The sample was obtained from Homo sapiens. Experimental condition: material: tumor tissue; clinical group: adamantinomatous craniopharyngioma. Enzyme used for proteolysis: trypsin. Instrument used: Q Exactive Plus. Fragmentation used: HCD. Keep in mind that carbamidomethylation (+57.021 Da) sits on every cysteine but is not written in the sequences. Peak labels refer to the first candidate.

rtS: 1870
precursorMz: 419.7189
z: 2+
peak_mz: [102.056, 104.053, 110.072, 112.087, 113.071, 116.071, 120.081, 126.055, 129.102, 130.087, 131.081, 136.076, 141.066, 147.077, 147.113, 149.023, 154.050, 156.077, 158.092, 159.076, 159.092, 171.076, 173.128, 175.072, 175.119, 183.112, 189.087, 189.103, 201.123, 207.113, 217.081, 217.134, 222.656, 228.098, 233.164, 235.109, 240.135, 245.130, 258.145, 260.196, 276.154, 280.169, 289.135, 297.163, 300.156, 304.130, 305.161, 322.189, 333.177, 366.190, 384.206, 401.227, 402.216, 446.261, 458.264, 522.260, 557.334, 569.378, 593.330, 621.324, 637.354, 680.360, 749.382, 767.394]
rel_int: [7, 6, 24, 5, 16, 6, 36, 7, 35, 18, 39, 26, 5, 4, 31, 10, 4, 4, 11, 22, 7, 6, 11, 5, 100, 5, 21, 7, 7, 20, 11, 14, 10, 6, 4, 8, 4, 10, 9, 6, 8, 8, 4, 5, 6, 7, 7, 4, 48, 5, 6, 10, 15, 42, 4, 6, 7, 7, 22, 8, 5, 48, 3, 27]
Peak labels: 147.113 -> y(1), 276.154 -> y(2), 333.177 -> y(3), 446.261 -> y(4), 593.330 -> y(5), 680.360 -> y(6), 767.394 -> y(7), 159.076 -> b(2), 129.102 -> y(1)-H2O, 130.087 -> y(1)-NH3, 258.145 -> y(2)-H2O, 749.382 -> y(7)-H2O, 141.066 -> b(2)-H2O, 228.098 -> b(3)-H2O, 131.081 -> a(2), 147.077 -> internal SS-CO, 175.072 -> internal SS, 207.113 -> internal SF-CO, 235.109 -> internal SF, 300.156 -> internal LGE, 102.056 -> imm E, 120.081 -> imm F
Putative IDs:
#1 ASSFLGEK [99%]
Modified residues: none | Chemical formula: C37H59N9O13 | Calculated monoisotopic mass: 837.4232 Da | Error: +0.0 ppm | Bond coverage: 7 of 7 | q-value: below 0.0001 | From protein: Complement C4-B (C4B, P0C0L5) | Position in protein: 1175-1182 | Organism: Homo sapiens | Precursor neutral mass: 837.423 Da | Residues whose order the peaks leave open: none